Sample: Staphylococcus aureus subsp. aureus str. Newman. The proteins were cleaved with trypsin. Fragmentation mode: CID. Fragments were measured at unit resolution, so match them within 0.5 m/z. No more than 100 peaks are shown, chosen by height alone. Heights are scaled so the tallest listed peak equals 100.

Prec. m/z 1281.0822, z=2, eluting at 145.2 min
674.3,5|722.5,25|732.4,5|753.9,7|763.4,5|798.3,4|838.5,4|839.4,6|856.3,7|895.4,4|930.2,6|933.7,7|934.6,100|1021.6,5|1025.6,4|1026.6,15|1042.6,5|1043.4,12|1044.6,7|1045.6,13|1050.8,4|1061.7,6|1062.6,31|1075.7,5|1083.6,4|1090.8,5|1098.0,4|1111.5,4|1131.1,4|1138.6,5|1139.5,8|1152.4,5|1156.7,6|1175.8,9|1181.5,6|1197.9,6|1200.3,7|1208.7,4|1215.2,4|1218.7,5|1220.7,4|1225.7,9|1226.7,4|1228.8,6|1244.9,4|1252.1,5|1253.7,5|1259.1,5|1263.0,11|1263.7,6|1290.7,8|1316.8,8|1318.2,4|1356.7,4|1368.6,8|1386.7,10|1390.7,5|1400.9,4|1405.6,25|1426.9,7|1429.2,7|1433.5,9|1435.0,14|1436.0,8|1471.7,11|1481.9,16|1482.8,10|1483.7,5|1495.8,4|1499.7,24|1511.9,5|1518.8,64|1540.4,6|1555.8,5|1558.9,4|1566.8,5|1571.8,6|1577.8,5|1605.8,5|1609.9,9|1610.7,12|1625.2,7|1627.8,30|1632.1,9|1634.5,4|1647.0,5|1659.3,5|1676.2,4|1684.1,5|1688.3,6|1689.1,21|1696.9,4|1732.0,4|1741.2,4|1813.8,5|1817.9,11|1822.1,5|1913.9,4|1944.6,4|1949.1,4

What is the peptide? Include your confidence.
DGNYYMEGILDDIQPDGYGFLR(+10) (prob. 99%)

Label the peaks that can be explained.
mz,ion
722.5,y6
856.3,b7-NH3
934.6,y8
1026.6,b9-NH3
1043.4,b9
1045.6,y9-NH3
1062.6,y9
1138.6,b10-H2O
1139.5,b10-NH3
1156.7,b10
1175.8,y10
1253.7,b11-H2O
1290.7,y11
1368.6,b12-H2O
1386.7,b12
1405.6,y12
1471.7,a13
1481.9,b13-H2O
1482.8,b13-H2O isotope
1499.7,b13
1518.8,y13
1609.9,b14-H2O
1610.7,b14-NH3
1627.8,b14
1632.1,y14
1689.1,y15
1817.9,y16
1949.1,y17

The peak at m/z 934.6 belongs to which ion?
Ion y8 is the peak at m/z 934.6: the last 8 residues (PDGYGFLR), charge 1+.

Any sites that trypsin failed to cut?
None.

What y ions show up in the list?
y6, y8, y9, y10, y11, y12, y13, y14, y15, y16 and y17.